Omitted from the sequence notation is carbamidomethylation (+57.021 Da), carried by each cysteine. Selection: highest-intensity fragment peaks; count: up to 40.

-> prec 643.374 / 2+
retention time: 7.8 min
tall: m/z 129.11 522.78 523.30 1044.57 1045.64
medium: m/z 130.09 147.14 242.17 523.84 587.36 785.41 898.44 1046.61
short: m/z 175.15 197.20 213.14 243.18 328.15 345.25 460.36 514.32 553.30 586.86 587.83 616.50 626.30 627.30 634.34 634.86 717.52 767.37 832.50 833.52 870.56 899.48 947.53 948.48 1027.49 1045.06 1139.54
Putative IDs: {"IKPDDKESLIK": "99%"}
Modifications: none
Monoisotopic mass: 1284.7289 Da
Residues the ladder does not order: K6-E7, S8-I10
Annotation: 147.14 y1 | 460.36 y4 | 717.52 y6 | 832.50 y7 | 947.53 y8 | 1044.57 y9 | 522.78 y9^2 | 586.86 y10^2 | 242.17 b2 | 1139.54 b10 | 129.11 y1-H2O | 1027.49 y9-NH3 | 634.34 precursor-H2O^2 | 833.52 y7 isotope | 948.48 y8 isotope

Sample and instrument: Organism of origin: Nitrosopumilus maritimus SCM1. Sample conditions: strain: SCM1; material: whole cells; medium: trace metal clean medium with 1 mM ammonia. The proteins underwent trypsin digestion. What were the spectra measured on? Orbitrap Fusion. Fragment masses are of low resolution, good to about 0.5 m/z.